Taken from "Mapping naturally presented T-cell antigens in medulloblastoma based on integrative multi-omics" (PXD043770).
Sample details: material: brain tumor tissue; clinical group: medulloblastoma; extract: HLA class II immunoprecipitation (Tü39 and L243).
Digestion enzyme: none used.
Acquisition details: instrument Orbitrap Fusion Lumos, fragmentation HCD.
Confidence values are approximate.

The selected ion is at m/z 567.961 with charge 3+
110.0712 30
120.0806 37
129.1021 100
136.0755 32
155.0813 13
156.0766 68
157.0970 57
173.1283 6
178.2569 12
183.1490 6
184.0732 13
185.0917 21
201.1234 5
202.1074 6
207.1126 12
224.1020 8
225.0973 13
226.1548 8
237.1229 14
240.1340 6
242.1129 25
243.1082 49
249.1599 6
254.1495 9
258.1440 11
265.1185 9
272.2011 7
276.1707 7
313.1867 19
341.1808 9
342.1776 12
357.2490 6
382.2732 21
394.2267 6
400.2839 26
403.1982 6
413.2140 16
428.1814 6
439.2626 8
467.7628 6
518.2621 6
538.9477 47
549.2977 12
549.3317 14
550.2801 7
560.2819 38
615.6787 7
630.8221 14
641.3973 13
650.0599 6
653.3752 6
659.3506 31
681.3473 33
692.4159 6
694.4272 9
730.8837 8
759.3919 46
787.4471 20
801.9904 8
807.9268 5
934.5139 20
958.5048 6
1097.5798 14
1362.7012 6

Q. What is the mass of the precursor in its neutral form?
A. Multiplying (m/z − 1.00728) by 3 gives a neutral mass of 1700.861 Da.

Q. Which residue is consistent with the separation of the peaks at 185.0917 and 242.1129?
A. Subtraction gives 57.0212, which matches the residue mass of glycine (G) (57.0215).

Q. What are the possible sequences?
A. SPGVTYYFKVFAVSH
Estimated probability: 99%

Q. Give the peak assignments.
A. 156.08 [y1], 157.10 [a2], 243.11 [y2], 538.95 [y14+++], 759.39 [y13++], 560.28 [y5], 120.08 [imm. F], 681.35 [y11++], 136.08 [imm. Y], 659.35 [y6], 110.07 [imm. H], 242.11 [b3], 185.09 [b2], 934.51 [y8], 787.45 [y7], 313.19 [a4], 413.21 [y4], 630.82 [y10++], 237.12 [int TY-CO], 1097.58 [y9], 225.10 [y2-H2O], 155.08 [int PG], 549.30 [y9++], 207.11 [y4++], 342.18 [y3], 258.14 [int GVT], 254.15 [int PGV], 265.12 [int TY], 341.18 [b4], 224.10 [b3-H2O], 730.88 [y12++], 276.17 [int FK], 173.13 [int VT-CO], 428.18 [int TYY], 518.26 [int PGVTY], 394.23 [y7++], 467.76 [y8++], 240.13 [int GVT-H2O], 807.93 [y14++], 201.12 [int VT]